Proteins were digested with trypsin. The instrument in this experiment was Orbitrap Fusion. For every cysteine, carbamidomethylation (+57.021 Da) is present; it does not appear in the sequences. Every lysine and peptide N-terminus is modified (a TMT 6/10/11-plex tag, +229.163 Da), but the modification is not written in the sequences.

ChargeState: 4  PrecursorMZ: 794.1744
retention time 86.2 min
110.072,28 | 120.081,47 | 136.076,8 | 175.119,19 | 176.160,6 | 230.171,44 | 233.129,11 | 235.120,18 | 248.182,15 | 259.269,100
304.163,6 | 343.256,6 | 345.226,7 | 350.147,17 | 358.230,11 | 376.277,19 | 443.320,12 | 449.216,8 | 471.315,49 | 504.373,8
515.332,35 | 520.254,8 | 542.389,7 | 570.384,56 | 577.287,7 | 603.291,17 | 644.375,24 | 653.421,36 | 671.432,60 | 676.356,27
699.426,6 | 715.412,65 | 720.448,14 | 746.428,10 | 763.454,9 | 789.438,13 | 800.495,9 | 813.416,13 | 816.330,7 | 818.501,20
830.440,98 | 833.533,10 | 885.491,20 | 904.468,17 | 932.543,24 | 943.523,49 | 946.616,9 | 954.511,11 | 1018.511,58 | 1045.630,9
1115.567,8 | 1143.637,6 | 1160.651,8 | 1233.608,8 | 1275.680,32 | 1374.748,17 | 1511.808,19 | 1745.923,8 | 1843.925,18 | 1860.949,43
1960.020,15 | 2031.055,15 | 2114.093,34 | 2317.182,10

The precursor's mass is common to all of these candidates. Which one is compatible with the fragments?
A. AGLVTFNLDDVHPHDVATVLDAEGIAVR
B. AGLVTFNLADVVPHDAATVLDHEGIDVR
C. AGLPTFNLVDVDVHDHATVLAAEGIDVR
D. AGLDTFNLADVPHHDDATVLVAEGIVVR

A
Matched ions (b and y): 23 for A, 9 for B, 8 for C and 3 for D.

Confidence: very strong
Matched peaks: 175.119 (y1 +R), 345.226 (y3 +AV), 515.332 (y5 +GI), 644.375 (y6 +E), 715.412 (y7 +A), 830.440 (y8 +D), 943.523 (y9 +L), 1143.637 (y11 +TV), 358.230 (b2 +AG), 471.315 (b3 +L), 570.384 (b4 +V), 671.432 (b5 +T), 818.501 (b6 +F), 932.543 (b7 +N), 1045.630 (b8 +L), 1160.651 (b9 +D), 1275.680 (b10 +D), 1374.748 (b11 +V), 1511.808 (b12 +H), 1745.923 (b14 +PH), 1860.949 (b15 +D), 1960.020 (b16 +V), 2031.055 (b17 +A), 813.416 (y8-NH3), 653.421 (b5-H2O), 800.495 (b6-H2O), 1843.925 (b15-NH3), 2114.093 (b18-H2O), 443.320 (a3), 542.389 (a4), 235.120 (internal-HP), 350.147 (internal-PHD), 449.216 (internal-DVHP), 520.254 (internal-PHDVA), 110.072 (imm. H), 120.081 (imm. F), 230.171 (whole tag)